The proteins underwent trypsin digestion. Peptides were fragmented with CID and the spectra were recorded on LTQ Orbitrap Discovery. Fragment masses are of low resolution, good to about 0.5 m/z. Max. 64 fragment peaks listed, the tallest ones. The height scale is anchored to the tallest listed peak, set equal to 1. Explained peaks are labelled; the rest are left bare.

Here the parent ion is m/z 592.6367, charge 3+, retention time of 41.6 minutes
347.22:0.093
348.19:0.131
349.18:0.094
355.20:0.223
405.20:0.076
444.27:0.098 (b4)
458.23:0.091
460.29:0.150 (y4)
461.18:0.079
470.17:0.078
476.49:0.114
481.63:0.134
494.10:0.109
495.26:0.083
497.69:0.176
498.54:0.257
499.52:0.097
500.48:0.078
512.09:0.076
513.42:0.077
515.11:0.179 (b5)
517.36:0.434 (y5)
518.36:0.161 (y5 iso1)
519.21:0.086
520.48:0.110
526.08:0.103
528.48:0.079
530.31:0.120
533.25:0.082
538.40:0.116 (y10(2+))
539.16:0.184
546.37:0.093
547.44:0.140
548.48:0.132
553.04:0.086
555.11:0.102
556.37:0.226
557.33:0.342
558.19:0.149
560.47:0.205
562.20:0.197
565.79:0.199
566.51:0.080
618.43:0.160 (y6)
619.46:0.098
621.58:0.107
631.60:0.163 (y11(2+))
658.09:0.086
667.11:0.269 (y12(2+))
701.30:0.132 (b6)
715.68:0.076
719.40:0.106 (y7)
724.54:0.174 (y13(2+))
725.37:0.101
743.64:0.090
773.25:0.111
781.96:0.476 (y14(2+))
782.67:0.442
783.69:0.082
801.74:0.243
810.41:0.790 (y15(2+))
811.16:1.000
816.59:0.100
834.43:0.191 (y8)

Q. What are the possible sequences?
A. (cam)-VGDDAWIKDTTGTALR (85%)